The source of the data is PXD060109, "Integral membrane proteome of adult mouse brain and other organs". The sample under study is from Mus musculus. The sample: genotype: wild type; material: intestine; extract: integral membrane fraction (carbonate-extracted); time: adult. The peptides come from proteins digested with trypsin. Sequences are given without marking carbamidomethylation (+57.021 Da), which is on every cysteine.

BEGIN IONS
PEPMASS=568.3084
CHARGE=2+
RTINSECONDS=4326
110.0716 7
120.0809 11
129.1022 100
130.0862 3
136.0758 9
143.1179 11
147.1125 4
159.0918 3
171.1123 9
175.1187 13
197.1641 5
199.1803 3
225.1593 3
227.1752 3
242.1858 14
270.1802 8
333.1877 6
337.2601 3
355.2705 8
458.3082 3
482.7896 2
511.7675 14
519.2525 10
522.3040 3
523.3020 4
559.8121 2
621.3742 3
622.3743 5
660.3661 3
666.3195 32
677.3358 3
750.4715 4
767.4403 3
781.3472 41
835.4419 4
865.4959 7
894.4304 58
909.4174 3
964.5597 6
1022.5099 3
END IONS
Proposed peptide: LKIDFGESAR
Match confidence: 0.99
Elemental formula: C50H82N14O16
Calculated monoisotopic mass: 1134.6033 Da
Precursor mass error: -0.9 ppm
Bonds covered: 7 of 9
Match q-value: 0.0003
Source protein: Guanine nucleotide-binding protein G(i) subunit alpha-3 (Gnai3, Q9DC51)
Species: Mus musculus
Measured neutral mass: 1134.602 Da
Residues whose order the peaks leave open: G6-E7, S8-A9
Assignments: [(120.0809, "imm(F)"), (175.1187, "y1"), (225.1593, "b2-NH3"), (242.1858, "b2"), (333.1877, "y3"), (337.2601, "b3-H2O"), (355.2705, "b3"), (511.7675, "y9(2+)"), (519.2525, "y5"), (666.3195, "y6"), (781.3472, "y7"), (894.4304, "y8")]